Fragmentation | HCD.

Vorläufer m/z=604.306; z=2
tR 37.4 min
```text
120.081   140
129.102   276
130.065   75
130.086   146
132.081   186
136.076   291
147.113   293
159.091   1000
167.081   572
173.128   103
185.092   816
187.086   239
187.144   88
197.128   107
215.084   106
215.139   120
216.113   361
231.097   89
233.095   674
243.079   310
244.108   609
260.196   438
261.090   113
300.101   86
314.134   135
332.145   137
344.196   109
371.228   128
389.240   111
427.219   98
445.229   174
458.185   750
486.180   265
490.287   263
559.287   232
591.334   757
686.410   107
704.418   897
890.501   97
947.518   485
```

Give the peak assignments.
y1 +K (147.113), y2 +L (260.196), y3 +E (389.240), y4 +T (490.287), y5 +T (591.334), y6 +L (704.418), y7 +W (890.501), y8 +G (947.518), b2 +EM (261.090), y1-H2O (129.102), y1-NH3 (130.086), y3-H2O (371.228), y6-H2O (686.410), y6-NH3^2+ (344.196), b2-H2O (243.079), b3-H2O (300.101), b4-H2O (486.180), a2 (233.095), int. LT-CO (187.144), int. LT-H2O (197.128), int. LT (215.139), int. GW-CO (216.113), int. TE (231.097), int. GW (244.108), int. TTE-H2O (314.134), int. TTE (332.145), int. LTTE (445.229), imm W (159.091)

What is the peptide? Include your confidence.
{"EMGWLTTELK": "high, 99%"}

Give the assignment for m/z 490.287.
m/z 490.287 is due to y4, that is, the last 4 residues (TELK), charge 1+.

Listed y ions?
y1, y2, y3, y4, y5, y6, y7 and y8.

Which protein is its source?
Complement C1r subcomponent-like protein (C1RL, Q9NZP8), residues 381 to 390.